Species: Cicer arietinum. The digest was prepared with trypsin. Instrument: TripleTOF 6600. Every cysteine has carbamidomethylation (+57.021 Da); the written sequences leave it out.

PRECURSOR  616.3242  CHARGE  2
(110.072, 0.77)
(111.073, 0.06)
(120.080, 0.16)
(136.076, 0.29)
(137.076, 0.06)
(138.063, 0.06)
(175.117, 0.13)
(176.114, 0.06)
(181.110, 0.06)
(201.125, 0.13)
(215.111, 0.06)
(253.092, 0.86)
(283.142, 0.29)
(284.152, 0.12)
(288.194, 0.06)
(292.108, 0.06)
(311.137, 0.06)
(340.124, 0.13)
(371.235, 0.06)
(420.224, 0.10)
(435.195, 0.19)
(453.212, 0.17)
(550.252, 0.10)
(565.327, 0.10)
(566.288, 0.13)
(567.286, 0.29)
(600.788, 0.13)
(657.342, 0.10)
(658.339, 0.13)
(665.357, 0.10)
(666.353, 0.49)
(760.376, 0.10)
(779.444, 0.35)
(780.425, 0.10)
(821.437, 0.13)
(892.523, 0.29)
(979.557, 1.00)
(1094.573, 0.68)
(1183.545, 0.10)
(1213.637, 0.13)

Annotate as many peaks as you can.
110.072 imm. H; 111.073 imm. H iso1; 120.080 imm. F; 175.117 y1; 215.111 y2-NH3; 253.092 b2; 284.152 y5 2+; 340.124 b3; 420.224 y4; 435.195 b4-H2O; 453.212 b4; 550.252 y5-NH3; 566.288 b5; 567.286 y5; 665.357 b6; 666.353 y6; 779.444 y7; 892.523 y8; 979.557 y9; 1094.573 y10

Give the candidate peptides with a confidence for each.
HDSLLVFSTGR
Confidence: almost certain

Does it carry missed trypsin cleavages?
None.

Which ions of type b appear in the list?
b2, b3, b4, b5 and b6.